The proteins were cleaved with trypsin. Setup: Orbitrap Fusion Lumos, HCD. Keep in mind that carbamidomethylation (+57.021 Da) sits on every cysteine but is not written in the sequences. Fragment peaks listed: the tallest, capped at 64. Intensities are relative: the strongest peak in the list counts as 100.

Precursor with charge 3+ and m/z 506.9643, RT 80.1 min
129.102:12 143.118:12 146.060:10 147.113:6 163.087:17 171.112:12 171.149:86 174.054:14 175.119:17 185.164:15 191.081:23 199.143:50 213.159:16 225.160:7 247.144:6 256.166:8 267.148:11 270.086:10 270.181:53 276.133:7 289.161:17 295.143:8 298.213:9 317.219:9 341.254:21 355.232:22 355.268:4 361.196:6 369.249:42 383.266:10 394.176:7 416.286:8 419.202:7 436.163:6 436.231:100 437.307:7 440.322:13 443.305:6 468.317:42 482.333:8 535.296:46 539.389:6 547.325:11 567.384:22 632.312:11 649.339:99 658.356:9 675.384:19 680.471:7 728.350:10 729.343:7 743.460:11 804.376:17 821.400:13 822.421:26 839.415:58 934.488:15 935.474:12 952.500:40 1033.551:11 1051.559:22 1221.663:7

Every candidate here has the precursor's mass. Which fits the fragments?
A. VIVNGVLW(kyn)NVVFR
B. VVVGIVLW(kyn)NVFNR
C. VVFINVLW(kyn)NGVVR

Which one? B, VVVGIVLW(kyn)NVFNR. The counts of b and y ions that match are 2 for A, 15 for B and 2 for C.

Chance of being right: 0.90
Peak assignments:
436.231  y3
649.339  y5
171.149  a2
839.415  y6
270.181  internal-VGI
199.143  b2
535.296  y4
369.249  internal-VVGI
468.317  b5
952.500  y7
355.232  b4
567.384  b6
1051.559  y8
175.119  y1
289.161  y2
213.159  internal-IV
185.164  internal-IV-CO
440.322  a5
935.474  y7-NH3
143.118  internal-GI-CO
171.112  internal-GI
632.312  y5-NH3
383.266  internal-GIVL
298.213  b3
256.166  internal-VVG
680.471  b7
1221.663  y10
419.202  y3-NH3
247.144  internal-VF
539.389  a6